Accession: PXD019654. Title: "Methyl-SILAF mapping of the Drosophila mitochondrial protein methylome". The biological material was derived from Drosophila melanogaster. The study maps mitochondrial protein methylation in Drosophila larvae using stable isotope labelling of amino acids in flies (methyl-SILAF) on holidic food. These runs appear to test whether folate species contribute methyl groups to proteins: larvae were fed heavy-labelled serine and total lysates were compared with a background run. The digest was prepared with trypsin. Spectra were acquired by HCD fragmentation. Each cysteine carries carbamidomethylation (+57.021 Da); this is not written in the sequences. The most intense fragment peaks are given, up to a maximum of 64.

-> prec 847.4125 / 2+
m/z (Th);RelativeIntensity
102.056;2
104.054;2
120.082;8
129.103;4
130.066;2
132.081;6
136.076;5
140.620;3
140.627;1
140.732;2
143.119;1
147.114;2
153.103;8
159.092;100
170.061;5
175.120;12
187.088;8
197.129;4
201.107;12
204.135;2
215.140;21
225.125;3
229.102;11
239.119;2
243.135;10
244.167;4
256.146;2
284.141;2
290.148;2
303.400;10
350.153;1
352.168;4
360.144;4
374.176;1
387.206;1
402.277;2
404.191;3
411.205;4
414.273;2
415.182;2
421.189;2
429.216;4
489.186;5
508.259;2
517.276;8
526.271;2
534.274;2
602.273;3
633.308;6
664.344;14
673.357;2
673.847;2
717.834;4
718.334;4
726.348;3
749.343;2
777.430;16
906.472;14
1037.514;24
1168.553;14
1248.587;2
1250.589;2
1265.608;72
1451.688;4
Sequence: EIWPMMELFLNDR 99%
Calculated monoisotopic mass: 1692.8004 Da
Matched intensity: 82%
Bonds covered: 11 of 12
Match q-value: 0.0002
Protein: GTP:AMP phosphotransferase, mitochondrial (Ak3, Q9VGU6)
Protein's organism: Drosophila melanogaster
Residues whose order the peaks leave open: E1-I2
Identified fragments:
102.06,a1
104.05,immonium M
120.08,immonium F
159.09,immonium W
175.12,y1
201.11,int(PM-CO)
215.14,a2
225.13,b2-H2O
229.10,int(PM)
243.14,b2
256.15,int(WP-CO)
284.14,int(WP)
290.15,y2
360.14,int(PMM)
374.18,int(MEL)
404.19,y3
411.21,b3-H2O
415.18,int(WPM)
429.22,b3
489.19,int(PMME)
508.26,b4-H2O
517.28,y4
526.27,b4
602.27,int(PMMEL)
633.31,y10++
664.34,y5
717.83,y11-NH3++
718.33,y11-NH3++ isotope
726.35,y11++
749.34,int(PMMELF)
777.43,y6
906.47,y7
1037.51,y8
1168.55,y9
1248.59,y10-NH3
1265.61,y10
1451.69,y11